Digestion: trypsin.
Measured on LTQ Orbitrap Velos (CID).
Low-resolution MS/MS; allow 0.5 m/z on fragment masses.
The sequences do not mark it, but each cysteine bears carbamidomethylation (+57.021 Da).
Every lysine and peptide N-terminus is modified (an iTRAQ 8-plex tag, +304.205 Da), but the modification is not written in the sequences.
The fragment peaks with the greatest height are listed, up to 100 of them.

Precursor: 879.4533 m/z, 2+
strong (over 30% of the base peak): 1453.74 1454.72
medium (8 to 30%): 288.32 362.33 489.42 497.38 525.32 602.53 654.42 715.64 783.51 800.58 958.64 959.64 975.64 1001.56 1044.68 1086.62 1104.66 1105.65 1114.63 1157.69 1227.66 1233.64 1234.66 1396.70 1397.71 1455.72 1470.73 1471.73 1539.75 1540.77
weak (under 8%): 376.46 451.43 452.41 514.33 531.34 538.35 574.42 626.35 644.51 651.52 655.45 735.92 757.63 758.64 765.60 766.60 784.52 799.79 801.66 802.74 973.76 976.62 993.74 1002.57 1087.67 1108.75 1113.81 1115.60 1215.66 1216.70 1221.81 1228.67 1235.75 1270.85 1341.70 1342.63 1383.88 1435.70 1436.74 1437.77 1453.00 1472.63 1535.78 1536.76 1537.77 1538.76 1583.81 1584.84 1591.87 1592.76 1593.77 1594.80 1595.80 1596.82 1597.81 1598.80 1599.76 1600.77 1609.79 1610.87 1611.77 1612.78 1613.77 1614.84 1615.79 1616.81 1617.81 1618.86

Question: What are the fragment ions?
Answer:
288.32	y2
362.33	b1
497.38	a2
514.33	y4-NH3
525.32	b2
531.34	y4
644.51	y5
654.42	b3
655.45	b3 13C
757.63	y6
758.64	y6 13C
765.60	b4-H2O
783.51	b4
784.52	b4 13C
958.64	y7-NH3
959.64	y7-NH3 13C
975.64	y7
976.62	y7 13C
1001.56	b5
1002.57	b5 13C
1086.62	y8-H2O or a6
1104.66	y8
1105.65	y8 13C
1114.63	b6
1115.60	b6 13C
1215.66	y9-H2O
1216.70	y9-NH3
1227.66	b7
1228.67	b7 13C
1233.64	y9
1234.66	y9 13C
1341.70	b8
1342.63	b8 13C
1396.70	y10
1397.71	y10 13C
1453.74	b9-NH3
1454.72	b9-NH3 13C
1470.73	b9
1471.73	b9 13C
1583.81	b10
1584.84	b10 13C

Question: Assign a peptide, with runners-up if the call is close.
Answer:
- GYEEW[Dioxidation]LLNEIR | very likely, 90%

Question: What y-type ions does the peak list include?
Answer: y2, y4, y5, y6, y7, y8, y9 and y10.